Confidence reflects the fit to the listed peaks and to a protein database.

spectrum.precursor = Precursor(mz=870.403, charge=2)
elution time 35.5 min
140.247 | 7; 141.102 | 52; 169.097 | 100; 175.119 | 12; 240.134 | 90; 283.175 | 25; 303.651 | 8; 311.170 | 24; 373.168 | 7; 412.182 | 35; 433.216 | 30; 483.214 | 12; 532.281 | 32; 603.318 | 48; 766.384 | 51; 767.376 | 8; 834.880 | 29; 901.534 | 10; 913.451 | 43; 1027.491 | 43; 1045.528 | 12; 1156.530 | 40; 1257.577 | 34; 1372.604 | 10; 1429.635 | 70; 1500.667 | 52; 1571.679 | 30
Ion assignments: 141.102 is a_2 | 169.097 is b_2 | 175.119 is y_1 | 240.134 is b_3 | 283.175 is a_4 | 311.170 is b_4 | 412.182 is int(PAAGD) | 433.216 is y_4 | 483.214 is b_6 | 532.281 is y_5 | 603.318 is y_6 | 766.384 is y_7 | 834.880 is y_16++ | 913.451 is y_8 | 1027.491 is y_9 | 1156.530 is y_10 | 1257.577 is y_11 | 1372.604 is y_12 | 1429.635 is y_13 | 1500.667 is y_14 | 1571.679 is y_15
Rank 1: APAAGDTENFYAVNGSR, 99%
Elemental formula: C74H110N22O27
Monoisotopic mass: 1738.7911 Da
Explained intensity: 94%
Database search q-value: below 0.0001
Protein: Probable allantoicase (alc, A0A9R0U794)
Species: Amycolatopsis mediterranei
Neutral mass: 1738.791 Da
Residues the ladder does not order: N14-S16

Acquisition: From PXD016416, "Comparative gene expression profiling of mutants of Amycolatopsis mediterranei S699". The origin of the sample is Amycolatopsis mediterranei S699. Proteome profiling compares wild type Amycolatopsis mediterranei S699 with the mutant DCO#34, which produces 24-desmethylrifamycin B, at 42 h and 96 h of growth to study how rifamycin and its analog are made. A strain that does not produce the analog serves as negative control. Sample details: material: cells. enzyme=trypsin. The mass spectrometer was Q Exactive.